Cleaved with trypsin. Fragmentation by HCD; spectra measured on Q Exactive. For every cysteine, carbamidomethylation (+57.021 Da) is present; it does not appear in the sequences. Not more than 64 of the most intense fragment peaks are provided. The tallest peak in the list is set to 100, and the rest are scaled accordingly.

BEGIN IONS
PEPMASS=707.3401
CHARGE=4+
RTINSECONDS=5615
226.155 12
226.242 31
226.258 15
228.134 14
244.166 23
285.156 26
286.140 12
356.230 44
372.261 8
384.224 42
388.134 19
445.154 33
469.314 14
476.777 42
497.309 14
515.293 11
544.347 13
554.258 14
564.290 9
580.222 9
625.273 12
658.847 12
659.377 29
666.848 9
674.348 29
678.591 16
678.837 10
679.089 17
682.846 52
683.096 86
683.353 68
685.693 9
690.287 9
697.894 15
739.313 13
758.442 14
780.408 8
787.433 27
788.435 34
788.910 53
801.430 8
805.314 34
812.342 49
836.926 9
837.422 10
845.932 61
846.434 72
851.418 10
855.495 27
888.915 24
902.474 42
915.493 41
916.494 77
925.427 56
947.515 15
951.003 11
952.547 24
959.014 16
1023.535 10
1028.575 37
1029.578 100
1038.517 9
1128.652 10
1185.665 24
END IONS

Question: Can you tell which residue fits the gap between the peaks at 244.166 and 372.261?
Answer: The gap equals 128.095 and corresponds to lysine (K), which has a residue mass of 128.095.

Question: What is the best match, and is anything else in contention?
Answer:
* AS(ph)LGNEEELINPFHDQPPVDTAKPK [very strong]

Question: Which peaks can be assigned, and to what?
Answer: 226.155 is y2-18 | 244.166 is y2 | 372.261 is y3 | 388.134 is EEE internal | 476.777 is y9^2+ | 544.347 is y5 | 554.258 is b6-98 | 564.290 is y15^3+ | 625.273 is PFHDQ internal | 659.377 is y6 | 666.848 is y12^2+ | 682.846 is parent-98^4+ | 683.096 is parent-98^4+ M+1 | 683.353 is parent-98^4+ M+2 | 758.442 is y7 | 788.910 is y14^2+ | 812.342 is b8-98 | 836.926 is y15-18^2+ | 837.422 is y15-17^2+ | 845.932 is y15^2+ | 846.434 is y15^2+ M+1 | 855.495 is y8 | 888.915 is b16-98^2+ | 902.474 is y16^2+ | 925.427 is b9-98 | 952.547 is y9 | 959.014 is y17^2+ | 1023.535 is y18^2+ | 1038.517 is b10-98
Likely interfering peptide: GGIGVIQIDEAALR, charge 2, m/z 706.40; its peaks: 228.134 is b3 | 285.156 is b4 | 384.224 is b5 | 497.309 is b6 | 674.348 is y6 | 787.433 is y7 | 915.493 is y8 | 1028.575 is y9